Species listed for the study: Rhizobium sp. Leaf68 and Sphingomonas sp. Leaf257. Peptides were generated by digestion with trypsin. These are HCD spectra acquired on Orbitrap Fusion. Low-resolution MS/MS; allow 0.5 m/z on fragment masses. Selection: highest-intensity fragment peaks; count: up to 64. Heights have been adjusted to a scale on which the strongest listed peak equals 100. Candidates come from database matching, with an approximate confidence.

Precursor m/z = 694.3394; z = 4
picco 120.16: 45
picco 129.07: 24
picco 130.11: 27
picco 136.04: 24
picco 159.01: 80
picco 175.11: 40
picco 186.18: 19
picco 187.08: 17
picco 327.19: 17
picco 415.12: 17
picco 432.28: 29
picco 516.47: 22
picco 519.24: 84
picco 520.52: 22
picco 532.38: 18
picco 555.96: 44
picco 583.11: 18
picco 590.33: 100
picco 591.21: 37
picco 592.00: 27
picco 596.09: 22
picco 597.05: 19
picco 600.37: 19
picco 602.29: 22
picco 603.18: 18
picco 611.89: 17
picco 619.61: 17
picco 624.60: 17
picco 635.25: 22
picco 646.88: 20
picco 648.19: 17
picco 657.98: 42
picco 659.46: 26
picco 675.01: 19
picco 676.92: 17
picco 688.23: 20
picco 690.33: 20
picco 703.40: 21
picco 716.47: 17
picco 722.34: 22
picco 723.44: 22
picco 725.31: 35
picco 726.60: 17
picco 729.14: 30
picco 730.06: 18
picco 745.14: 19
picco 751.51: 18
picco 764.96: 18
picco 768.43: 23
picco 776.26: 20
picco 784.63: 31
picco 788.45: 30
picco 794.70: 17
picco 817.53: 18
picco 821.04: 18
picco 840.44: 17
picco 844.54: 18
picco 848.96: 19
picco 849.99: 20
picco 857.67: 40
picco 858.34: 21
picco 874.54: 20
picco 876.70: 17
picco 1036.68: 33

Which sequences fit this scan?
FREYEKPLNSDTSFWGNLASWAR
Posterior probability: 99%
Next best: -

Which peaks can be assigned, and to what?
120.16: imm(F)
136.04: imm(Y)
159.01: imm(W)
175.11: y1
415.12: b3-18 or y3-17
432.28: y3
519.24: y4
532.38: b8^2+
590.33: y5
591.21: y5 M+1
690.33: b11^2+
703.40: y6
725.31: b5
784.63: b13^2+
817.53: y7
848.96: b14-18^2+
857.67: b14^2+
874.54: y8
1036.68: b17^2+

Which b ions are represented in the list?
b5, b8, b11, b13, b14 and b17.

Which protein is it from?
DUF885 family protein (N4G62_01490, A0ABU5LL97, Sphingomonas sanguinis), residues 125 to 147.